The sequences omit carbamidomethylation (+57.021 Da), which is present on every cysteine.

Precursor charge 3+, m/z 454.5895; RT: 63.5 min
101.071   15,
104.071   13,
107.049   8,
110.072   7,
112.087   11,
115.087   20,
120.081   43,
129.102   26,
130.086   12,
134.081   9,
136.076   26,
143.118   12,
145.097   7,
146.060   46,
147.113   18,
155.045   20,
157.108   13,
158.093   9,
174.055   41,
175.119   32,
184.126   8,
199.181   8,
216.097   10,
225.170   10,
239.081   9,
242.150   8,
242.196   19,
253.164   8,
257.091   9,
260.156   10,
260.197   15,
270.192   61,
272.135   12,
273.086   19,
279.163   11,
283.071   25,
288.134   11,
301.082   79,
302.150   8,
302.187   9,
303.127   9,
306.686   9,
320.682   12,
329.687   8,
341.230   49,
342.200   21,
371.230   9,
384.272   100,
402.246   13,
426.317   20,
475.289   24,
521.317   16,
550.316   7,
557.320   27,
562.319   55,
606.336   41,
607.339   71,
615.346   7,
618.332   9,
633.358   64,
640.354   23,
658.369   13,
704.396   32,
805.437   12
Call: RIPW(+3.99)TAASSQLK
Certainty: 90%
Modifications: oxidation to kynurenine on W4
Mass error: +0.3 ppm
Matched intensity: 38%
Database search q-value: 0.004
Species: Homo sapiens
Neutral mass: 1360.747 Da
Fragment ions: immonium Q at 101.07, immonium R-NH3 at 112.09, y1-H2O at 129.10, y1-NH3 at 130.09, y1 at 147.11, b3-H2O++ at 175.12, b3++ at 184.13, a2 at 242.20, b2-NH3 at 253.16, y2 at 260.20, b2 at 270.19, b4++ at 279.16, internal SSQ at 303.13, b5-H2O++ at 320.68, b5++ at 329.69, y3-NH3 at 371.23, y4 at 475.29, b4 at 557.32, y5 at 562.32, y6-H2O at 615.35, y6 at 633.36, b5-H2O at 640.35, b5 at 658.37, y7 at 704.40, y8 at 805.44

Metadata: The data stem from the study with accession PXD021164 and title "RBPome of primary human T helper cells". Taxonomy: Homo sapiens. Sample conditions: material: CD4+ T helper cells (TH0 culture); treatment: UV crosslinking; extract: oligo-dT RNA interactome capture eluate, RNase treated. enzyme=trypsin. The spectra come from Q Exactive HF, and fragmentation was by HCD.